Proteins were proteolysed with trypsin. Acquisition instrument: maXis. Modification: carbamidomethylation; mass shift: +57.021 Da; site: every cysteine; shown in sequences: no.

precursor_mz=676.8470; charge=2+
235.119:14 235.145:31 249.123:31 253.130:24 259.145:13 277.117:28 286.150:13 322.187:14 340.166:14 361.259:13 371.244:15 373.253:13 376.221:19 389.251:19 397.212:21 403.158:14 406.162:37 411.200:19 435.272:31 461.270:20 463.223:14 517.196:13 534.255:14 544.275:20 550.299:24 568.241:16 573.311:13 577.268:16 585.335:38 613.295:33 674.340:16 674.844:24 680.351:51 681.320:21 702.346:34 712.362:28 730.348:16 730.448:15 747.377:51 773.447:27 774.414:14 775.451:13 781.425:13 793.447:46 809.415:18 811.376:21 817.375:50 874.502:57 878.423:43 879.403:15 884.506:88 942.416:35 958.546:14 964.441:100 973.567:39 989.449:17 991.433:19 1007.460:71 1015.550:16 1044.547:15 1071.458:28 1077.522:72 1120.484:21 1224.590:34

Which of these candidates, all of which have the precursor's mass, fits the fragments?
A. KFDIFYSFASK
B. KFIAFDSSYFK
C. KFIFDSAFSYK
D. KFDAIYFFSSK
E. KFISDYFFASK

C fits best. The counts of b and y ions that match are 3 for A, 6 for B, 9 for C, 2 for D and 4 for E.

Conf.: very high
Marked peaks: 259.15 -> b2-NH3 | 361.26 -> a3 | 371.24 -> b3-H2O | 389.25 -> b3 | 397.21 -> y3 | 544.28 -> y4 | 702.35 -> y6 | 781.43 -> a7 | 809.42 -> b7 | 817.38 -> y7 | 964.44 -> y8 | 1077.52 -> y9 | 1224.59 -> y10